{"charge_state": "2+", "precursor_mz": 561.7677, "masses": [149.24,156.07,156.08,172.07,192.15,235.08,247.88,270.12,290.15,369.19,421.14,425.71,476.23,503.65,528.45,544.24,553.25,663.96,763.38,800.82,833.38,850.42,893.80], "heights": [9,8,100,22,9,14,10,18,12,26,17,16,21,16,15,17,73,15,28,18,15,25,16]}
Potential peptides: {"GNTSGSHIVNH": "99%"}
Modified residues: none; Chemical formula: C45H71N17O17; Monoisotopic mass: 1121.5214 Da; Precursor mass error: -0.5 ppm; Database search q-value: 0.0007; Source protein: Regulator of nonsense transcripts 1 (UPF1, Q92900); Protein positions: 149-159; Precursor neutral mass: 1121.521 Da; Order taken from the database: G1-N2, G5-I8
Explained peaks:
ion	m/z
y1 +H	156.08
y2 +N	270.12
y3 +V	369.19
y7	763.38
y8 +S	850.42
y8^2+	425.71
b2 +GN	172.07
y8-NH3	833.38
parent-NH3^2+	553.25

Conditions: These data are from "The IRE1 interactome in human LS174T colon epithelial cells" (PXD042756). The biological material was derived from Homo sapiens. Recorded for this sample: strain: LS174T; material: colon epithelial cell line. The digest was prepared with trypsin. Source instrument: Q Exactive. Fragment peaks have been charge-reduced to 1+ wherever their charge could be determined.